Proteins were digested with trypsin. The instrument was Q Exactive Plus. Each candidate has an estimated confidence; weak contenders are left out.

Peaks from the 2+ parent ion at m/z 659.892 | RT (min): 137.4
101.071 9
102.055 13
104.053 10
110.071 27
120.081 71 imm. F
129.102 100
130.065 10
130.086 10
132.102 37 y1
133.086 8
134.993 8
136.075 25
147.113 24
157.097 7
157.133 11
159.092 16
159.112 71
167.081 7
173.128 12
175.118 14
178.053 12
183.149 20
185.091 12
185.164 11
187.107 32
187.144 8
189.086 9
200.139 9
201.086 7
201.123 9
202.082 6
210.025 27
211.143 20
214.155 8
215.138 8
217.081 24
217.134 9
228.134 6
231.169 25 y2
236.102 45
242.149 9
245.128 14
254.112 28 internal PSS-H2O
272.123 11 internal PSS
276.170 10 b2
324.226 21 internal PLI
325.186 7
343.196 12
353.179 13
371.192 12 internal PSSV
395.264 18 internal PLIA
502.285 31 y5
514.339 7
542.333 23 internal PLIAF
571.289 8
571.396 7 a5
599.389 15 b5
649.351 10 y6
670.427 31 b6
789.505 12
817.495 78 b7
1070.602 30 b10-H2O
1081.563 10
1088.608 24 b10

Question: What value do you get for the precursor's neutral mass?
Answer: 1317.769 Da. Working: subtract the proton mass 1.00728 from the m/z, then multiply by 2.

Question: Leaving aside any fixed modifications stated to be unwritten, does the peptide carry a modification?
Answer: Negative.

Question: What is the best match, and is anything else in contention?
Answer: KFPLIAFPSSVI 99%

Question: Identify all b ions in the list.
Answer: b2, b5, b6, b7 and b10.

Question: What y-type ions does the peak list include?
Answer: y1, y2, y5 and y6.

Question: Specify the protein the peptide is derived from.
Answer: Cytochrome P450 71A12 (CYP71A12, O49340), residues 486 to 497; number of other genes with the same peptide: 1.

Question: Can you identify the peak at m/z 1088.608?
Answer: The signal at m/z 1088.608 corresponds to b10, namely the first 10 residues (KFPLIAFPSS), charge 1+.